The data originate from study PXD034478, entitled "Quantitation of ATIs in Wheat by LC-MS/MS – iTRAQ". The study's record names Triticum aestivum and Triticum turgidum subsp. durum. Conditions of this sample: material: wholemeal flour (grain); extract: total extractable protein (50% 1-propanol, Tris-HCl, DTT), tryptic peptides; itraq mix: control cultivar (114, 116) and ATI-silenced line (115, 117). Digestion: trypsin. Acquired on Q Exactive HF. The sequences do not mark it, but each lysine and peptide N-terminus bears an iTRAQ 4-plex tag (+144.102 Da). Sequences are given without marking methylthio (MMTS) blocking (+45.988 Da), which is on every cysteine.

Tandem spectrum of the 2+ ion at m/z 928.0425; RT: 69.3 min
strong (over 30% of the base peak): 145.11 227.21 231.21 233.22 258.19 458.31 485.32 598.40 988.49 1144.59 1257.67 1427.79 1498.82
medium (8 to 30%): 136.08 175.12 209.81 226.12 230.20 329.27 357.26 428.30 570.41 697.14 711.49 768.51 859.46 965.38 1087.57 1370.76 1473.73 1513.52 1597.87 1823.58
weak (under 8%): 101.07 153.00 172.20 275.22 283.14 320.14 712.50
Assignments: 175.12 y1 +R; 458.31 y4 +AVI; 859.46 y8; 988.49 y9 +E; 1087.57 y10 +V; 1144.59 y11 +G; 1257.67 y12 +L; 1370.76 y13 +L; 1427.79 y14 +G; 1498.82 y15 +A; 1597.87 y16 +V; 258.19 b1 +L; 357.26 b2 +V; 428.30 b3 +A; 485.32 b4 +G; 598.40 b5 +L; 711.49 b6 +L; 768.51 b7 +G; 230.20 a1; 329.27 a2; 570.41 a5; 101.07 immonium Q; 145.11 tag ion
Best match: LVAGLLGVESAQDAVIR
Estimated probability: 0.99
PTMs: only the fixed ones
Formula: C79[13C]3H143N22[15N]O25
Calculated monoisotopic mass: 1854.0696 Da
Bond coverage: 11 of 16
Precursor neutral mass: 1854.070 Da
Residues whose order the peaks leave open: S10-D13, A14-I16